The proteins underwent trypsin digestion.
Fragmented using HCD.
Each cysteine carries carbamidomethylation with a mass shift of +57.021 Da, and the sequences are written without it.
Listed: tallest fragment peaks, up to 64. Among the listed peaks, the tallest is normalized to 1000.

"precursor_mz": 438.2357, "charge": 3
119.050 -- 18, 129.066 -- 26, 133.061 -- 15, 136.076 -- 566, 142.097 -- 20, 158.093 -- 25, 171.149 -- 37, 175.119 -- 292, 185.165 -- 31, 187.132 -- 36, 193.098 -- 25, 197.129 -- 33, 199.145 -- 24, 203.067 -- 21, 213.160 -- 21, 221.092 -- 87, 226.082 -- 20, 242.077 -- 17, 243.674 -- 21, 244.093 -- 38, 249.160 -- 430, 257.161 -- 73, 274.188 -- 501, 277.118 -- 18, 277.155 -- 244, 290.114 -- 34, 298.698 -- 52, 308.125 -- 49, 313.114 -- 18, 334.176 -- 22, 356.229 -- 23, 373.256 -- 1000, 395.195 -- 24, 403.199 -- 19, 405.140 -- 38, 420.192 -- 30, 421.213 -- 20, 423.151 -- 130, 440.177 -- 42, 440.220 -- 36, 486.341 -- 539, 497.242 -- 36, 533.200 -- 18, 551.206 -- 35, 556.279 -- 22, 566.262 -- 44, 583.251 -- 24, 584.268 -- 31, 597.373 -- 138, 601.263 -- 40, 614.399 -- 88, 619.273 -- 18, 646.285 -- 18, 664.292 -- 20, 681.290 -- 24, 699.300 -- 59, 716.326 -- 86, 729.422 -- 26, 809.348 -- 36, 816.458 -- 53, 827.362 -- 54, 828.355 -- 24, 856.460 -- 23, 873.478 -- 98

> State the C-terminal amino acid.
Arginine, symbol R.

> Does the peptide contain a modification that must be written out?
No, there is none to report.

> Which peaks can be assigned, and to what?
y1+ = 175.12, y2+ = 274.19, y3+ = 373.26, y3++ = 187.13, y4+ = 486.34, y4++ = 243.67, y5+ = 614.40, y6+ = 729.42, y7+ = 816.46, y8+ = 873.48, b2+ = 277.16, b3+ = 440.22, b4+ = 497.24, b5+ = 584.27, b6+ = 699.30, b7+ = 827.36, y1-NH3+ = 158.09, y2-NH3+ = 257.16, y3-NH3+ = 356.23, y5-NH3+ = 597.37, y8-NH3+ = 856.46, b5-H2O+ = 566.26, b6-H2O+ = 681.29, b7-H2O+ = 809.35, a2+ = 249.16, a5+ = 556.28, internal VV-CO = 171.15, internal LV-CO = 185.17, internal YG-CO = 193.10, internal VV = 199.15, internal SD = 203.07, internal LV = 213.16, internal YG = 221.09, internal DQ = 244.09, internal YGS-H2O = 290.11, internal YGS = 308.13, internal LYG = 334.18, internal YGSD = 423.15, imm Y = 136.08

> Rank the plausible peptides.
{"YLYGSDQLVVR": "near certain, 99%"}